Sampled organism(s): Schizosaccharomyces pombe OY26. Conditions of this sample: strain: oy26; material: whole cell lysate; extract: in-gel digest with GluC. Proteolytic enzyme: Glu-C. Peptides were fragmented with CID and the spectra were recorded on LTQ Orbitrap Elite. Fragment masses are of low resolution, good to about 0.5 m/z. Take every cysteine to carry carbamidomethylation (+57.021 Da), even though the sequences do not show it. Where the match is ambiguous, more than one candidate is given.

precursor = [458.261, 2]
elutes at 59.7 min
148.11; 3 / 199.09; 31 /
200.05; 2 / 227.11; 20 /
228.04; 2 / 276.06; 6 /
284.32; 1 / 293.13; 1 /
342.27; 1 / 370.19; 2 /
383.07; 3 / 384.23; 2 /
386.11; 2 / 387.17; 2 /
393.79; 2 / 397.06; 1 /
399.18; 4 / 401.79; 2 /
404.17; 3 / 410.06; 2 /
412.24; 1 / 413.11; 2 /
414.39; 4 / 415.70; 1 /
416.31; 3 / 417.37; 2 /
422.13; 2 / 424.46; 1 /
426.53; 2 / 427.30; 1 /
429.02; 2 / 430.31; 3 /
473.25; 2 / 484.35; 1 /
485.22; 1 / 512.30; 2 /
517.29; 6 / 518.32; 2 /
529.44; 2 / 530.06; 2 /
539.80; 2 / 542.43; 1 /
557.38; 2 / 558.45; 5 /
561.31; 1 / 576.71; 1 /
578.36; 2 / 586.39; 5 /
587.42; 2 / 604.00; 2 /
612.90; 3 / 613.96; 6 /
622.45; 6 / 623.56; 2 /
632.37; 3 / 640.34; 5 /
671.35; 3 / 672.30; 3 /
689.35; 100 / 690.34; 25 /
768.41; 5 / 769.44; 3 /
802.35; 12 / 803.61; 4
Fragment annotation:
y1	148.11
a2	199.09
b2	227.11
y2	276.06
y3-H2O	386.11
y3-NH3	387.17
b4	399.18
y3	404.17
b5	512.30
y4	517.29
y4 M+1	518.32
y5	632.37
b6	640.34
y6-H2O	671.35
y6-NH3	672.30
y6	689.35
y6 M+1	690.34
b7	768.41
b7 M+1	769.44
y7	802.35
Top hit: ILGDLQKE
Estimated confidence: very high
PTMs: none; Elemental formula: C40H70N10O14; Monoisotopic mass: 914.5073 Da; Backbone bonds with an ion: 7 of 7